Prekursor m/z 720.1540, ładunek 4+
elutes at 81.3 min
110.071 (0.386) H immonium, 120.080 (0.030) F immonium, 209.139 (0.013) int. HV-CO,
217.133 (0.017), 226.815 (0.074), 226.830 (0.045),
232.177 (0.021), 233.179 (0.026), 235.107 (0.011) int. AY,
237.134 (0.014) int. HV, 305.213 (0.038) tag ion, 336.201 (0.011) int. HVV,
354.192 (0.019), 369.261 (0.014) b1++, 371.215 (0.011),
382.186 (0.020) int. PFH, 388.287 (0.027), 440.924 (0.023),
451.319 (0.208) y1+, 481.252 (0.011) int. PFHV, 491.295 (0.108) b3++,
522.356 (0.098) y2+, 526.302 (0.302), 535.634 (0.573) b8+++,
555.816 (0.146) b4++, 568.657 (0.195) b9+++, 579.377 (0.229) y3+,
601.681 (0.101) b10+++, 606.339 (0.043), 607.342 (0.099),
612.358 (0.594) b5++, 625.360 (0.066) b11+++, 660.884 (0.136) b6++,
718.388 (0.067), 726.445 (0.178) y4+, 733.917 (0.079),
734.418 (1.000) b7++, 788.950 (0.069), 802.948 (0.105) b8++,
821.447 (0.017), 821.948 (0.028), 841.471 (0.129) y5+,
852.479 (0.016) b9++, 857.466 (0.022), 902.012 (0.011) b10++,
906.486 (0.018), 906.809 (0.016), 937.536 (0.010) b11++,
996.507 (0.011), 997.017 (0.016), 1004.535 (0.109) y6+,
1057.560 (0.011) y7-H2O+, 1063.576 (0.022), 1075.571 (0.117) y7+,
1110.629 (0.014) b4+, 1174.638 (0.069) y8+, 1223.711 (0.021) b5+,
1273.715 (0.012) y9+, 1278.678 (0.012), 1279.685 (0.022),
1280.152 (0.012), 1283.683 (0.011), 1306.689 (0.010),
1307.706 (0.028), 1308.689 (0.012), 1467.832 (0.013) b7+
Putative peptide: [TMTpro]-K[TMTpro]EDELPFHVVAYDFGAK[TMTpro], secure, 99%
PTMs: a TMTpro tag on the N-terminus, a TMTpro tag on K1 and a TMTpro tag on K17
Formula: C116[13C]21H208N24[15N]6O36
Error: -0.9 ppm
Intensity explained: 80%
Bonds covered: 15 of 16
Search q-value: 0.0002

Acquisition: Enzymatic digestion was performed using trypsin. Instrument used: Orbitrap Fusion Lumos.